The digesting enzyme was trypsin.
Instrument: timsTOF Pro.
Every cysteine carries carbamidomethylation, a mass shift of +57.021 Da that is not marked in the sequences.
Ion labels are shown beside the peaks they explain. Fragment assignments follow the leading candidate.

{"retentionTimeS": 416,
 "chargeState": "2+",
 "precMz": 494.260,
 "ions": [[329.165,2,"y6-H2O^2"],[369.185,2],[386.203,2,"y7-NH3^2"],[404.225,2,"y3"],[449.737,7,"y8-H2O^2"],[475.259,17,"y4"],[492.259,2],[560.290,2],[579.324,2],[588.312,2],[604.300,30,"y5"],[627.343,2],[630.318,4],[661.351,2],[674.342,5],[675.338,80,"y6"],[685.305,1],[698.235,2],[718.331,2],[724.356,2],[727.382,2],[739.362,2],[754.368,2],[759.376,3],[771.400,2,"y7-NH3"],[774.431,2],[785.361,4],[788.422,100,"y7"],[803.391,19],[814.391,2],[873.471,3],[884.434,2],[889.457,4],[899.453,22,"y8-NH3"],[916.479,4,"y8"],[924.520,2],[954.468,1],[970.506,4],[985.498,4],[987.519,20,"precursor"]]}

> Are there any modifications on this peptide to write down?
Nope.

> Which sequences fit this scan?
AQLAEAQTR (almost certain)

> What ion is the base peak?
m/z 788.422 is assigned as y7, that is, the last 7 residues (LAEAQTR), charge 1+.

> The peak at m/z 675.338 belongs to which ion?
The signal at m/z 675.338 is annotated y6: the last 6 residues (AEAQTR), charge 1+.